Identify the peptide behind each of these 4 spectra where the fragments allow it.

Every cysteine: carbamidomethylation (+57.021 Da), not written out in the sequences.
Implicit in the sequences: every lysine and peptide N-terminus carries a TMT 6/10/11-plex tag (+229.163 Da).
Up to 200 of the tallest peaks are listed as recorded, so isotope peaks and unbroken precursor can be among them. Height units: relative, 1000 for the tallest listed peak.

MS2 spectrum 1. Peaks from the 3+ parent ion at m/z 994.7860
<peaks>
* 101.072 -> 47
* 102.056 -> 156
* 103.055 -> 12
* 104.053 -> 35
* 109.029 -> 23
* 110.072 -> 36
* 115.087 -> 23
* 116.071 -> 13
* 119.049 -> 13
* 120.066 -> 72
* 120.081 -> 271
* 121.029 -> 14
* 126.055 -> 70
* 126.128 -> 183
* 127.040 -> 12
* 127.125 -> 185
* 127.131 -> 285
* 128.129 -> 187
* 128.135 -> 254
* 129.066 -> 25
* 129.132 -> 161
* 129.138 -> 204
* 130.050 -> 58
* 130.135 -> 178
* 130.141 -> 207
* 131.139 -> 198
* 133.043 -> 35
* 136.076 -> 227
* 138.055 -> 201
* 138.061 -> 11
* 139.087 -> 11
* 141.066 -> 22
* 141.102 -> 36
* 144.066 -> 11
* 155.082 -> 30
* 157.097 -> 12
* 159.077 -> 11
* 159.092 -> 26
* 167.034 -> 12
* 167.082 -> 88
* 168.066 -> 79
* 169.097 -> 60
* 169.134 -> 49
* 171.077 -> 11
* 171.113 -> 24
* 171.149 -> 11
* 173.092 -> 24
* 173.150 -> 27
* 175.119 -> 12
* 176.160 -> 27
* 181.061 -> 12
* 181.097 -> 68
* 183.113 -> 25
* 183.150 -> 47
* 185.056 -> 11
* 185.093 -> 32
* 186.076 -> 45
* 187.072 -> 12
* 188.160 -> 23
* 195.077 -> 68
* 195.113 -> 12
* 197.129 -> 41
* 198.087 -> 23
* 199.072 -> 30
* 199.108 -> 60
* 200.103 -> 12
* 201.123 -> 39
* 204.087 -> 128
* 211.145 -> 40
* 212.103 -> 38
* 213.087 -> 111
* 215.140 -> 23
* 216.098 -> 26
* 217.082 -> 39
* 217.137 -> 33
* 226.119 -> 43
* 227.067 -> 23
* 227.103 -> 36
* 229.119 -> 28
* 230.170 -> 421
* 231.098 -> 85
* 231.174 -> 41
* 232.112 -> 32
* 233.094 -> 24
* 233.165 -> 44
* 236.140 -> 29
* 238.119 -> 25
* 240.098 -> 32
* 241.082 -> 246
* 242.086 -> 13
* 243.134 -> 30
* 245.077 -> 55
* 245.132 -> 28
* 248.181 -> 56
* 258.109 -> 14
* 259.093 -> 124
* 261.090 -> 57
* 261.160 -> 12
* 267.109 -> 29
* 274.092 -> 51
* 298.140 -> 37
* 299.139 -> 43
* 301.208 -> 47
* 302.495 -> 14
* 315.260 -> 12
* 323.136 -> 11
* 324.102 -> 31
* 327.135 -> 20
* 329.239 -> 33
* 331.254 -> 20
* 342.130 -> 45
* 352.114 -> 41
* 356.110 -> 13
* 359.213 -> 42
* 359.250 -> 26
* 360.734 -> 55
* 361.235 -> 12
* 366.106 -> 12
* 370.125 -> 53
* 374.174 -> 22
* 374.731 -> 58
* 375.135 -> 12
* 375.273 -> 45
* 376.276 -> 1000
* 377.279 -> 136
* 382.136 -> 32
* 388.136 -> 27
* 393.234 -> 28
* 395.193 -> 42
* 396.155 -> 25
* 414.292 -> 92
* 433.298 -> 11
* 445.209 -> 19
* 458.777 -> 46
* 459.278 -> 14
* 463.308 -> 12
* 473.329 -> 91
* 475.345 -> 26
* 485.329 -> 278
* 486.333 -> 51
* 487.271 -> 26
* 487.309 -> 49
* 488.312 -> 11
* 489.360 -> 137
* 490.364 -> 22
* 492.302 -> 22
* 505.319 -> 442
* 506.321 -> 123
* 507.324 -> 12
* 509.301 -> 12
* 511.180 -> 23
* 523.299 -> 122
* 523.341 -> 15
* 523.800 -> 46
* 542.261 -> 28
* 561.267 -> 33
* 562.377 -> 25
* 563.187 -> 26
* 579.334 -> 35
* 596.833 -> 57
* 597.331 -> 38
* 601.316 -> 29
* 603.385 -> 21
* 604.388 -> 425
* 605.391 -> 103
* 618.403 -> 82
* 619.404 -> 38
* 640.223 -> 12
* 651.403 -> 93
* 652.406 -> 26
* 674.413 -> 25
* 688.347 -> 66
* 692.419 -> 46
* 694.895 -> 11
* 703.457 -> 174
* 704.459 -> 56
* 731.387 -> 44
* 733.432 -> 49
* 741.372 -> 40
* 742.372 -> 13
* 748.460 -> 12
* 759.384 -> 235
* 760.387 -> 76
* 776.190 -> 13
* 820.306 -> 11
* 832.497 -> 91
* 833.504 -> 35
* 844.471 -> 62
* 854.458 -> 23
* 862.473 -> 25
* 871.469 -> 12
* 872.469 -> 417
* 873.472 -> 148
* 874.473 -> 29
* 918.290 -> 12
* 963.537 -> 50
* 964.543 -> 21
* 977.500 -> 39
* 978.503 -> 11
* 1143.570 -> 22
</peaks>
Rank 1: unassigned

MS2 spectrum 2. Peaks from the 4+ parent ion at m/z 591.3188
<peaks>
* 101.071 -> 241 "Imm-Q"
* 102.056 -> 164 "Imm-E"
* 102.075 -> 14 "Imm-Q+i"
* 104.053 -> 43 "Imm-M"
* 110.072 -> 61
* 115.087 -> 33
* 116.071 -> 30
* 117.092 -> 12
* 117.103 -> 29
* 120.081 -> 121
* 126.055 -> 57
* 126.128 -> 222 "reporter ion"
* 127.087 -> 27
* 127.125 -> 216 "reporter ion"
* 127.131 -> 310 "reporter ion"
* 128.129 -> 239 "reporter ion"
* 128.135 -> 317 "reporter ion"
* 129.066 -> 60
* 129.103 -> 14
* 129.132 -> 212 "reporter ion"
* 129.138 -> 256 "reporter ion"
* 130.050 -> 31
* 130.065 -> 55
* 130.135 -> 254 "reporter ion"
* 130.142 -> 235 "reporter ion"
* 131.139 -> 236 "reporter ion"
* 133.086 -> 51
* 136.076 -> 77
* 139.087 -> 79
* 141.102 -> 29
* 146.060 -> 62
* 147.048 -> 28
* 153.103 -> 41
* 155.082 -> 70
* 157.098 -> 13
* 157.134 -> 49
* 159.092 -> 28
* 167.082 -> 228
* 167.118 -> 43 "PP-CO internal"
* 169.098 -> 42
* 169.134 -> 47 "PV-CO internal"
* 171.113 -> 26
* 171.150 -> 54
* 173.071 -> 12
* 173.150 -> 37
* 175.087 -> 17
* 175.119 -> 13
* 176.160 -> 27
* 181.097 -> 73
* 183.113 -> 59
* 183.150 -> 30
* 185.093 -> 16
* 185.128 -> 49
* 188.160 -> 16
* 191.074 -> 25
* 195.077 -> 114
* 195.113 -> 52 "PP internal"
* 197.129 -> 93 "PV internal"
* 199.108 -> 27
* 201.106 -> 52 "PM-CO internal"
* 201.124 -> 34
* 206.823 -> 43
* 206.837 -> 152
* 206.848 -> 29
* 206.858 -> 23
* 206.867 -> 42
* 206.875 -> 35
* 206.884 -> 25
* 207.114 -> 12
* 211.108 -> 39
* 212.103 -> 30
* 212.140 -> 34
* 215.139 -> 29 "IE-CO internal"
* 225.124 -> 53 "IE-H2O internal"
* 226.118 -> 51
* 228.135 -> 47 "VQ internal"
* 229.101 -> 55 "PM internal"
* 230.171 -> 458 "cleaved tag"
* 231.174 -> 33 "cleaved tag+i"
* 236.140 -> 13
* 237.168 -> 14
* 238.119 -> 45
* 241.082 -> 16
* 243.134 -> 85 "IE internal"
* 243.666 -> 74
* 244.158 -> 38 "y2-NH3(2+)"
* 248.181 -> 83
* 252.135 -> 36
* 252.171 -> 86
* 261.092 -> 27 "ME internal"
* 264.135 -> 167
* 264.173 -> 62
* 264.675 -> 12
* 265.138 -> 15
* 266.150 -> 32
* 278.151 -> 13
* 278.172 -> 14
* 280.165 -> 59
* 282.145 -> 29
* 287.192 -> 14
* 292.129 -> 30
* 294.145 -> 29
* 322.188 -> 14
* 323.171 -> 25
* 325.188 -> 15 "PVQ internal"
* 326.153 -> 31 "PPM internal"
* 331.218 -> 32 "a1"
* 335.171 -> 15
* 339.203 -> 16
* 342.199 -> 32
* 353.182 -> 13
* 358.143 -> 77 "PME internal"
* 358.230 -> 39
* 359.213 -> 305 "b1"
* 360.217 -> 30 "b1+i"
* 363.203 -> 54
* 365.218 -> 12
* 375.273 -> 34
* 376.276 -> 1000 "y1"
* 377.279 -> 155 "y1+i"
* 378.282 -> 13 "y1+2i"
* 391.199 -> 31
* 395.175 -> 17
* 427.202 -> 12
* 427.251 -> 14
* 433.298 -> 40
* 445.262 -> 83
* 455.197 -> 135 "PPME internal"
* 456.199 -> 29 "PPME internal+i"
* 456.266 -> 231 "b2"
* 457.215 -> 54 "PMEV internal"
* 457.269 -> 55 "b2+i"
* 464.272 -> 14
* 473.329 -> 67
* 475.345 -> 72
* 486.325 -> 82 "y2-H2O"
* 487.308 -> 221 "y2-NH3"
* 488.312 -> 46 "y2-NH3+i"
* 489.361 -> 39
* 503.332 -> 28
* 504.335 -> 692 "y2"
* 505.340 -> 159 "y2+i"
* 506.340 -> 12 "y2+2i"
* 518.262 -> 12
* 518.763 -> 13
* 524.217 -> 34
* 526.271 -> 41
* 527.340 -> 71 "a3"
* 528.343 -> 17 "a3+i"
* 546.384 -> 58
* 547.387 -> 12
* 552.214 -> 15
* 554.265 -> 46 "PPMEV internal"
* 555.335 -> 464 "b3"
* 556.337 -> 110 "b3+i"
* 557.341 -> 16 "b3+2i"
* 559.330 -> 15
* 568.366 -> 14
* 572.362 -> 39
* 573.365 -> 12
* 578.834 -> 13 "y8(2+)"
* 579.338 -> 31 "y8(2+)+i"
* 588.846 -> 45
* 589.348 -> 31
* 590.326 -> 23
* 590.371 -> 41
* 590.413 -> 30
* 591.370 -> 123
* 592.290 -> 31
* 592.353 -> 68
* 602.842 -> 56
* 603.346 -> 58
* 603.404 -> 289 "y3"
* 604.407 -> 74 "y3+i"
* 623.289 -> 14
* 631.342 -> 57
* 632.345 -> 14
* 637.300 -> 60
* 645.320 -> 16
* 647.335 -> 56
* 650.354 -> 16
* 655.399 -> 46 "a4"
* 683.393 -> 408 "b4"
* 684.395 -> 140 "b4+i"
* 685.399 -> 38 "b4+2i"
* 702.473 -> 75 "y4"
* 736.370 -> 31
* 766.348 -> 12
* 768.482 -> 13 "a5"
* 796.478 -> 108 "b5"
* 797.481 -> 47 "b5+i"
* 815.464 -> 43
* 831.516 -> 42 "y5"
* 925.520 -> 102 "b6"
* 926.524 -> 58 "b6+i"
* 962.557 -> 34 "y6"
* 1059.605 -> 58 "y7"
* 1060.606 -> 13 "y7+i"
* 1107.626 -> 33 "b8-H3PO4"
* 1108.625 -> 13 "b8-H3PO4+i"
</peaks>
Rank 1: EPVQIELS(ph)PPMEVVQK via the M+1 peak
Confidence: confident, 99%
Alternatives: none found

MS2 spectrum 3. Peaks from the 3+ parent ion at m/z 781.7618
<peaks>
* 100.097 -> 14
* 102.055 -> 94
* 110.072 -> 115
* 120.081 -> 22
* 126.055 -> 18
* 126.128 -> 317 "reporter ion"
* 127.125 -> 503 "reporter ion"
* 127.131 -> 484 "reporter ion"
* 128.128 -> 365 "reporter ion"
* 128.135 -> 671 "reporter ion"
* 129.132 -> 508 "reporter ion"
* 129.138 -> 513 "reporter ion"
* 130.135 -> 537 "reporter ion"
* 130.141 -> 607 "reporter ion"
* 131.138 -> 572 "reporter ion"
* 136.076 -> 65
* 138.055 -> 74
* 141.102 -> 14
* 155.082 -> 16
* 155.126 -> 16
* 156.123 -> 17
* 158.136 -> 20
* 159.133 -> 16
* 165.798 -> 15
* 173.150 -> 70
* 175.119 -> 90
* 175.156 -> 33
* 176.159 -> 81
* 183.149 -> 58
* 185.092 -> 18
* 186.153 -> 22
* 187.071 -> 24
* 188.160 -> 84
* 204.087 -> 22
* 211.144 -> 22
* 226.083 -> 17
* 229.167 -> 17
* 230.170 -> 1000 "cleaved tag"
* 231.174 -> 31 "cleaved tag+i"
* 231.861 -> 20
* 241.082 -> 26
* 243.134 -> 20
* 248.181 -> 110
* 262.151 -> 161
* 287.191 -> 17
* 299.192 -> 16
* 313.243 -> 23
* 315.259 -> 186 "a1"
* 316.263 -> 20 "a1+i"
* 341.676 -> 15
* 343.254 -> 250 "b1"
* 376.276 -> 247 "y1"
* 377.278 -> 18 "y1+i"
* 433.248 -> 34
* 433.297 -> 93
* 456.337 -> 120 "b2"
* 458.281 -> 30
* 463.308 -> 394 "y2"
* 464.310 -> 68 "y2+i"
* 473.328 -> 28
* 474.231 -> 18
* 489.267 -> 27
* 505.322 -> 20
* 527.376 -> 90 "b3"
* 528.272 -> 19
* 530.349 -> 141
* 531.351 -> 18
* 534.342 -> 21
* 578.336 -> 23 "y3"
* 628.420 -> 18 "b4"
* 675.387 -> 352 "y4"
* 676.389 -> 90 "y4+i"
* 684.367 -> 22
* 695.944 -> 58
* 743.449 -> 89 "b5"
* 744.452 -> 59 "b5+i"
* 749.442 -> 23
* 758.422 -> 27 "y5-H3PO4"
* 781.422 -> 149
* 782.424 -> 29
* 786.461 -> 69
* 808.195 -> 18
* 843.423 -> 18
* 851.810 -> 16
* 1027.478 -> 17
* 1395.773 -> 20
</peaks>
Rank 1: ILATDVSSKNT(ph)PDSK
Confidence: leaning, 80%
Alternatives: ILATDVS(ph)SKNTPDSK, doubtful, 10%; ILATDVSS(ph)KNTPDSK, doubtful, 10%

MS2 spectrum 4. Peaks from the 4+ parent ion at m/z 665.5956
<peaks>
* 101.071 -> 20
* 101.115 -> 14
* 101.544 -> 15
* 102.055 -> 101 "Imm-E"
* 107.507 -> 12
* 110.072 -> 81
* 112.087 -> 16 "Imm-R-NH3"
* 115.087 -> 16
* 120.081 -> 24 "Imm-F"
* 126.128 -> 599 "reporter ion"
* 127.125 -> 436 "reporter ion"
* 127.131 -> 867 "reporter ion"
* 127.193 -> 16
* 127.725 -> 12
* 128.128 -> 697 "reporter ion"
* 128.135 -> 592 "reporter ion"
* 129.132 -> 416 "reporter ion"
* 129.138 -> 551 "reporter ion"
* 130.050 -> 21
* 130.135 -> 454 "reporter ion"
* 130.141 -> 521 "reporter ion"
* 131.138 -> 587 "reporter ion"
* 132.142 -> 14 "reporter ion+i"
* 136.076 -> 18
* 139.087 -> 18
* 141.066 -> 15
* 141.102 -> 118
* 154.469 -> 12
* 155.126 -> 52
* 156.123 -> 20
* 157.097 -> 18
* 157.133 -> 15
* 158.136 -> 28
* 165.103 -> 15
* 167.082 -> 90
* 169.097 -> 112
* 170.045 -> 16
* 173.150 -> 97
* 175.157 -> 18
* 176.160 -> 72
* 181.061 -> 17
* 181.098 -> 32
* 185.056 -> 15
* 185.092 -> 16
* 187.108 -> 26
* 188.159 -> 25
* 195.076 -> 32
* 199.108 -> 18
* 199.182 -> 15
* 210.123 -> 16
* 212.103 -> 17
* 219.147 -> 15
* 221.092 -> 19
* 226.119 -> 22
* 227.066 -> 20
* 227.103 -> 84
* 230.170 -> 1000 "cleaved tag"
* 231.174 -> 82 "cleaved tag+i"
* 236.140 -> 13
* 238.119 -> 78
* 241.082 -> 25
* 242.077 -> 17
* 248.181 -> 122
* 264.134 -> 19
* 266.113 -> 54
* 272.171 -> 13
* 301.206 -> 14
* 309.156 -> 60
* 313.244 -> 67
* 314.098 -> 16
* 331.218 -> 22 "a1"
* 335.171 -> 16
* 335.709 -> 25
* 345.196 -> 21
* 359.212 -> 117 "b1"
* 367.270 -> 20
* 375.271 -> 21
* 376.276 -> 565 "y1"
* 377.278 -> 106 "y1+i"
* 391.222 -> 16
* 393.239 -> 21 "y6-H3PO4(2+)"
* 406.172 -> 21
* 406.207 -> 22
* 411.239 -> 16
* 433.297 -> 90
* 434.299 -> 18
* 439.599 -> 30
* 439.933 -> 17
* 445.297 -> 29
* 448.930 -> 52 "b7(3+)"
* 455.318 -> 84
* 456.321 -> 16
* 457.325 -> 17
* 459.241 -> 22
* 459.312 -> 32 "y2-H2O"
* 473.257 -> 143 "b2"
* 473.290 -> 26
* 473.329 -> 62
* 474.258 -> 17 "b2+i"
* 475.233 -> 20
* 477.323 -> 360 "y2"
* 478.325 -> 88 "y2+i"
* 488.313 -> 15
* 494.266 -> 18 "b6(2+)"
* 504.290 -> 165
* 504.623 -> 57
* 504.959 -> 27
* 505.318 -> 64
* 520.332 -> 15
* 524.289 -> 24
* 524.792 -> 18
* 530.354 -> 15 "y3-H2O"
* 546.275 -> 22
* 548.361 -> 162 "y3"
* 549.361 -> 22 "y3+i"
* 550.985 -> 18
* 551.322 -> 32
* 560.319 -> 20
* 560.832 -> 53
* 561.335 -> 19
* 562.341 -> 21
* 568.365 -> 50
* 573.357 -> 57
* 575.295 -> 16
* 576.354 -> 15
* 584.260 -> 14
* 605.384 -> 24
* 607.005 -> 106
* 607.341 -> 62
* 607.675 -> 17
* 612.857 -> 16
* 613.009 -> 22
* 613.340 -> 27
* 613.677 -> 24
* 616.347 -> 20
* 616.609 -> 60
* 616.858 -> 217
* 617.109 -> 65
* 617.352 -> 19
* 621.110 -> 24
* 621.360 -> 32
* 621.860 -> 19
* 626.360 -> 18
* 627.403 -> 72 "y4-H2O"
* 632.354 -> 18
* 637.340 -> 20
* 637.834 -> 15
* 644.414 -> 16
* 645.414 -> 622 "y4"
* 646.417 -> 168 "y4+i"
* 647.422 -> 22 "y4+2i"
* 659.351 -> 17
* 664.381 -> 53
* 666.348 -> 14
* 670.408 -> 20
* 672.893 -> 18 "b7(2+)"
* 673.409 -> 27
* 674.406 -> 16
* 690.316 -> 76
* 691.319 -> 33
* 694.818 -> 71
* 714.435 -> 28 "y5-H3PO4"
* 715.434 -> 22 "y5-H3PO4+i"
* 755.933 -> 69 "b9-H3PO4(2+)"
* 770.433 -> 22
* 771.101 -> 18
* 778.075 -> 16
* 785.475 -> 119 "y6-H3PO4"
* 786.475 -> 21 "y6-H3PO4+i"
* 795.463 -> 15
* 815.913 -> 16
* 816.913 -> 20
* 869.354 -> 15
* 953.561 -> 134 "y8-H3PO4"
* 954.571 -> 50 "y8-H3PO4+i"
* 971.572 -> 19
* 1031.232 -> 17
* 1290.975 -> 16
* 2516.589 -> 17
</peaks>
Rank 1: ENPFNRKPS(ph)PAAS(ph)PATK
Confidence: confident, 99%
Alternatives: none found

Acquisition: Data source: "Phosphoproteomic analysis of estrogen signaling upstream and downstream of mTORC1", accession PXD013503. Species of origin: Homo sapiens. The study examines how estrogen signaling in breast cancer cells acts upstream and downstream of mTORC1 by comparing phosphoproteomes of cells treated with estrogen alone or with estrogen plus the mTOR inhibitor rapamycin. The samples were TMT-labelled and pooled, and each run holds all conditions mixed. The instrument used was Q Exactive.